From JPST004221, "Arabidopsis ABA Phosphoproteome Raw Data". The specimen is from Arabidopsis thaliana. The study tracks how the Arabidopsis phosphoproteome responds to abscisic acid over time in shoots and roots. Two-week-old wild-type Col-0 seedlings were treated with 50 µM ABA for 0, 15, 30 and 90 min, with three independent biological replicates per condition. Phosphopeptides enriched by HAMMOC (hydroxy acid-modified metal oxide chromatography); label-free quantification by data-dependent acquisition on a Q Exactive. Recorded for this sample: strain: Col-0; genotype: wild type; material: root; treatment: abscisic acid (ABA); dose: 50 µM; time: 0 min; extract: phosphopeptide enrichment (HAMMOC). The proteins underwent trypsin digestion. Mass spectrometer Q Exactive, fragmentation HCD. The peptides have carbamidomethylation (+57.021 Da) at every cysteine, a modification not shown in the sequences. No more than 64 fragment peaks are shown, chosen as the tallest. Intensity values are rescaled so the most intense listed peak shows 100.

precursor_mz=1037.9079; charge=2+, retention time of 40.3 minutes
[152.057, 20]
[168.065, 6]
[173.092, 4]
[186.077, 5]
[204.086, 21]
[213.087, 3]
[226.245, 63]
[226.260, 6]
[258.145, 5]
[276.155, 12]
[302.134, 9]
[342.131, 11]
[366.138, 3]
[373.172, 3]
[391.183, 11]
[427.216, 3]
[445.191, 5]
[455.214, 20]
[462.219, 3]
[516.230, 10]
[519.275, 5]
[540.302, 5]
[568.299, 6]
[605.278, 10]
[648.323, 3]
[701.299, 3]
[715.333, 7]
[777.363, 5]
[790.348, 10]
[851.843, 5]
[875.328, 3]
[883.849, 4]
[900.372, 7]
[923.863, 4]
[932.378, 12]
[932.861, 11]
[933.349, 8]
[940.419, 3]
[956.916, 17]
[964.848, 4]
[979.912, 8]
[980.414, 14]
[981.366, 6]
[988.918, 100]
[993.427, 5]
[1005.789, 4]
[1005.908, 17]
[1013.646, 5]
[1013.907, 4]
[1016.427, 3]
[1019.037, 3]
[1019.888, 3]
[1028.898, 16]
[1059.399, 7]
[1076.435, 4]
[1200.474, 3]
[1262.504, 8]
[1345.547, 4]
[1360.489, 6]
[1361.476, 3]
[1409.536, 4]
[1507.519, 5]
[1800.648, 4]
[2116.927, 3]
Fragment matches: 276.155 = y_2 | 391.183 = y_3 | 519.275 = y_4 | 648.323 = y_5 | 777.363 = y_6 | 1059.399 = y_8 | 1360.489 = y_11 | 1507.519 = y_12 | 875.328 = y_14^2 | 981.366 = y_16^2 | 455.214 = b_4 | 568.299 = b_5 | 715.333 = b_6 | 1016.427 = b_9 | 964.848 = b_16^2 | 258.145 = y_2-H2O | 373.172 = y_3-H2O | 1076.435 = y_9-H3PO4 | 1262.504 = y_11-H3PO4 | 1409.536 = y_12-H3PO4 | 883.849 = y_15-H3PO4^2 | 932.378 = y_16-H3PO4^2 | 1200.474 = b_11-H3PO4 | 540.302 = a_5 | 988.918 = parent-H3PO4^2 | 1005.908 = parent-CH4SO^2 | 1028.898 = parent-H2O^2 | 213.087 = internal PD | 342.131 = internal PDE
Possible identities:
- LPDEIM[+15.9949]GEDS[+79.9663]DEEKDEK [0.99]
Modifications: oxidation on M6 and phosphorylation on S10
Formula: C80H128N19O41PS
Calculated monoisotopic mass: 2073.7973 Da
Precursor mass error: +1.9 ppm
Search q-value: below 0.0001